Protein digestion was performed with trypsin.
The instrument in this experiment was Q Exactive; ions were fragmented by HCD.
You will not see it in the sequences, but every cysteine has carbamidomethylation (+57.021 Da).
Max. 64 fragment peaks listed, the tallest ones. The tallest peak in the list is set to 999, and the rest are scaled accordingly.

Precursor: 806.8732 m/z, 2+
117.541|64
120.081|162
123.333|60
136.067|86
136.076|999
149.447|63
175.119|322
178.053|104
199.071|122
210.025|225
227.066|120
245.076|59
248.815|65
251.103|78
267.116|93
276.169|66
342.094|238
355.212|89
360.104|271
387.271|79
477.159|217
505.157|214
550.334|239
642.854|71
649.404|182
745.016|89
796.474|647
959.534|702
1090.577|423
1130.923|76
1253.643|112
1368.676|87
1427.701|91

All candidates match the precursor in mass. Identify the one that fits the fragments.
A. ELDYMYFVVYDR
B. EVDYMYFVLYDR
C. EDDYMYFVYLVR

C (EDDYMYFVYLVR). Looking at matched b and y ions, we get 1 for A, 1 for B and 11 for C.

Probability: 99%
Ion assignments:
120.08: imm. F
136.08: imm. Y
175.12: y1
227.07: b2-H2O
245.08: b2
342.09: b3-H2O
360.10: b3
387.27: y3
505.16: b4-H2O
550.33: y4
649.40: y5
796.47: y6
959.53: y7
1090.58: y8
1253.64: y9
1368.68: y10